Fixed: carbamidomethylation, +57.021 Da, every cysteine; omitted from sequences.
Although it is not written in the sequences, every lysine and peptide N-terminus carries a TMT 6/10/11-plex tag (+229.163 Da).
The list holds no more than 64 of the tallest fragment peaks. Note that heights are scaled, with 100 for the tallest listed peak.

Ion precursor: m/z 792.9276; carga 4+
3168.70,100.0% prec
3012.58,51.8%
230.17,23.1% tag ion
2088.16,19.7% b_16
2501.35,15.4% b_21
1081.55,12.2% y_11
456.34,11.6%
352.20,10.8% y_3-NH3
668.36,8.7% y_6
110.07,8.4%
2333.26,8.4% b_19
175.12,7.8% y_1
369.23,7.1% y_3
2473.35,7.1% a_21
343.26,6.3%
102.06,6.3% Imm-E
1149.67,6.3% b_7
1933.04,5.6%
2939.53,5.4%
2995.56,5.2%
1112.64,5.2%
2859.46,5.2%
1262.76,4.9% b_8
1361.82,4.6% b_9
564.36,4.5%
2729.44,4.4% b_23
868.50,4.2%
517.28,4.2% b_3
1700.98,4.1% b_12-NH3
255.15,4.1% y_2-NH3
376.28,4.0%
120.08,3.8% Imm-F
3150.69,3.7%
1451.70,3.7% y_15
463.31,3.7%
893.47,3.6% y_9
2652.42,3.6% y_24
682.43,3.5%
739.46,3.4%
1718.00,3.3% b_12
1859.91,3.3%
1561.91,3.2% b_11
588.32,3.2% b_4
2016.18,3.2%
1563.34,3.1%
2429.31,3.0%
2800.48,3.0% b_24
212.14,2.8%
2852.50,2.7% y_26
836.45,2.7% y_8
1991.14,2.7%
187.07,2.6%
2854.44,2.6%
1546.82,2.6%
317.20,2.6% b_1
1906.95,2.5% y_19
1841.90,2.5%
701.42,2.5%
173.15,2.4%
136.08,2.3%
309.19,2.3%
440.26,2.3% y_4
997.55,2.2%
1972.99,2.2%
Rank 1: SAEAFGKIVAERPGTN(+0.98)STGPAPMAPPR
Confidence in the match: 0.98
Other candidates: none close
Calculated monoisotopic mass: 3167.6803 Da | Explained intensity: 63% | Backbone bonds with an ion: 15 of 26 | Source protein: Transcription intermediary factor 1-beta (TRIM28, Q13263) | Protein positions: 401-427 | Order taken from the database: A2-E3, F5-K7, A10-E11, P13-N16, S17-T18, P20-A21, P22-M23

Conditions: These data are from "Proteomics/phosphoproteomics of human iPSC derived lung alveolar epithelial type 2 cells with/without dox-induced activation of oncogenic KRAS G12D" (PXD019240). Taxon: Homo sapiens. The sample: strain: iPSC line with NKX2-1 GFP and SFTPC tdTomato reporters; material: iPSC-derived alveolar epithelial type 2 cells; genotype: doxycycline-inducible KRAS G12D in AAVS1; extract: whole proteome; tmt mix: doxycycline vs vehicle. Proteins were cut into peptides with trypsin. Analysis was carried out on Q Exactive HF-X. The software merged each recognised isotope cluster into one peak at charge 1.